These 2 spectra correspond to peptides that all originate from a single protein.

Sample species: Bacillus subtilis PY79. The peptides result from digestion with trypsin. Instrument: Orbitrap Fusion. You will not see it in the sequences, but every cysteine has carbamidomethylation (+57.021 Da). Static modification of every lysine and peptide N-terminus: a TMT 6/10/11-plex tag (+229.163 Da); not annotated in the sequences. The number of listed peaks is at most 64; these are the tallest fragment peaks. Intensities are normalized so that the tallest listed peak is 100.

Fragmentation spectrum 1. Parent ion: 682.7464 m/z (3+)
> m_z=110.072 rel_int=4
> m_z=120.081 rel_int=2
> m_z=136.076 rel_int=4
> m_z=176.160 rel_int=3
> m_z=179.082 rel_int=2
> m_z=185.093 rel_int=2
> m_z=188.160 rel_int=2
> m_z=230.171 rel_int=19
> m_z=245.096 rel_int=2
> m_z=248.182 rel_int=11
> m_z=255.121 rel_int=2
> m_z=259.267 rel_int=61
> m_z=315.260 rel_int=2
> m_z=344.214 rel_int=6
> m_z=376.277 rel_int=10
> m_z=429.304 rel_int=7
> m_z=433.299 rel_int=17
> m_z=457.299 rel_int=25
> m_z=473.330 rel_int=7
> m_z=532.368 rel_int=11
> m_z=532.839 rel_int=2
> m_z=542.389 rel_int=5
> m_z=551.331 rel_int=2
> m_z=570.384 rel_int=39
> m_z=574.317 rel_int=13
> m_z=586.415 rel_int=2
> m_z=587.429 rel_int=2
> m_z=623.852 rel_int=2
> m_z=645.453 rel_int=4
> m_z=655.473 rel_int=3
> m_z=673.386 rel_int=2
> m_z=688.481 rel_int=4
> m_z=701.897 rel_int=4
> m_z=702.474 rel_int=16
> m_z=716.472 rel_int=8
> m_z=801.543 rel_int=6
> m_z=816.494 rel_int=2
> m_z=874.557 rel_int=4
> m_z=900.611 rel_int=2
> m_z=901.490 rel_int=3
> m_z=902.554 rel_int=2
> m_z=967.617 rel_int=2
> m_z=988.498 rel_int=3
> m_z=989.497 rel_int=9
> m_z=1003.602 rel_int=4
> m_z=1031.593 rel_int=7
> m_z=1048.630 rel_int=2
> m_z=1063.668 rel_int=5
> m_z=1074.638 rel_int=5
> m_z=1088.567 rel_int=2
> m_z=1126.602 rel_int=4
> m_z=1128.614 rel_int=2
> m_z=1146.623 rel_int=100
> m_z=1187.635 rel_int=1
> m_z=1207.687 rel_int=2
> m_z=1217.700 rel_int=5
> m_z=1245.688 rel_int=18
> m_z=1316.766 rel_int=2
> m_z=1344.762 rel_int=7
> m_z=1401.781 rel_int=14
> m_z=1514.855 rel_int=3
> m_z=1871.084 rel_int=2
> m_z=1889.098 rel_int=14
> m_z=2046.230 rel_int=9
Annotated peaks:
376.277: y1
433.299: y2
532.368: y3
645.453: y4
702.474: y5
801.543: y6
900.611: y7
587.429: b1
716.472: b2
902.554: b3
1031.593: b4
1146.623: b5
1245.688: b6
1344.762: b7
1401.781: b8
1514.855: b9
1128.614: b5-H2O
688.481: a2
874.557: a3
1003.602: a4
1217.700: a6
1316.766: a7
2046.230: p
230.171: tag ion
Proposed sequence: KEWEDVVGLVGK
Conf.: 99%

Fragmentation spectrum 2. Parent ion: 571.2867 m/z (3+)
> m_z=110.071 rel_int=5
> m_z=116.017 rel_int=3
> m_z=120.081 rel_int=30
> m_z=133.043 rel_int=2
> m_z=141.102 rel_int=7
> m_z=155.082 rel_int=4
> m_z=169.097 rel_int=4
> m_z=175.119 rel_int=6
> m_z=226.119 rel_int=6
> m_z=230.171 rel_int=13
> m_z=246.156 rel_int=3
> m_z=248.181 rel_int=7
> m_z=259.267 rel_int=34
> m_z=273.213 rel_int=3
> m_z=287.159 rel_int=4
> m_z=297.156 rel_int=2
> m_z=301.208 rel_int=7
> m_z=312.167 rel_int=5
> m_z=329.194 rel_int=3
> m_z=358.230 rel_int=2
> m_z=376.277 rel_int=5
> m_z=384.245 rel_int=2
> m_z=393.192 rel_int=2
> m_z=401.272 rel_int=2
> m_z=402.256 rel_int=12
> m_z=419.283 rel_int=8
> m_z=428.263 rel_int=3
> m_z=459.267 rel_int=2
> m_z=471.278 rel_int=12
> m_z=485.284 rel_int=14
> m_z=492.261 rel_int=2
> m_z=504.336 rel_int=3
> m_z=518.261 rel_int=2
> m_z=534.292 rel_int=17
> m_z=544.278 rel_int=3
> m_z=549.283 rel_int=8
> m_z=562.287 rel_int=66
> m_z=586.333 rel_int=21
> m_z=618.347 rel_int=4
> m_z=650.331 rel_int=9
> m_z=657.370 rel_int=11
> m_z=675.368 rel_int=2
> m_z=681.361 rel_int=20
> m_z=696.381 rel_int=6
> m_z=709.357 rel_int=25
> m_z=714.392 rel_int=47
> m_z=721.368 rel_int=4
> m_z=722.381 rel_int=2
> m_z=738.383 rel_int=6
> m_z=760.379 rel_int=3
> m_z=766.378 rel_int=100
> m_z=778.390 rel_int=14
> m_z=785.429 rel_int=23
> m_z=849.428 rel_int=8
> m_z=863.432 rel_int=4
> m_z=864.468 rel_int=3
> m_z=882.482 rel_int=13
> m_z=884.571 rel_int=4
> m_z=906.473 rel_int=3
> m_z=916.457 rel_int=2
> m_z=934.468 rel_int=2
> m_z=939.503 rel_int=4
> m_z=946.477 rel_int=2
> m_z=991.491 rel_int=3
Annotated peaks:
175.119: y1
246.156: y2
393.192: y3
492.261: y4
549.283: y5
650.331: y6
721.368: y7
778.390: y8
849.428: y9
946.477: y10
301.208: b1
402.256: b2
562.287: b3
709.357: b4
766.378: b5
863.432: b6
934.468: b7
991.491: b8
329.194: y3-CH4SO
428.263: y4-CH4SO
485.284: y5-CH4SO
586.333: y6-CH4SO
657.370: y7-CH4SO
714.392: y8-CH4SO
760.379: y8-H2O
785.429: y9-CH4SO
882.482: y10-CH4SO
939.503: y11-CH4SO
384.245: b2-H2O
544.278: b3-H2O
916.457: b7-H2O
273.213: a1
534.292: a3
681.361: a4
738.383: a5
906.473: a7
141.102: internal-PA-CO
155.082: internal-GP
169.097: internal-PA
226.119: internal-GPA
297.156: internal-PAGA
120.081: immonium F
133.043: immonium C(cam)
230.171: tag ion
Proposed sequence: ATCFGPAGATGVM(ox)AR
Conf.: 99%

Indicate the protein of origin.
Probable cytosol aminopeptidase (pepA, O32106).

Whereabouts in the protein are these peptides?
KEWEDVVGLVGK (250-261), ATCFGPAGATGVMAR (469-483).

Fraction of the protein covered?
They cover 27 of 500 residues (5%).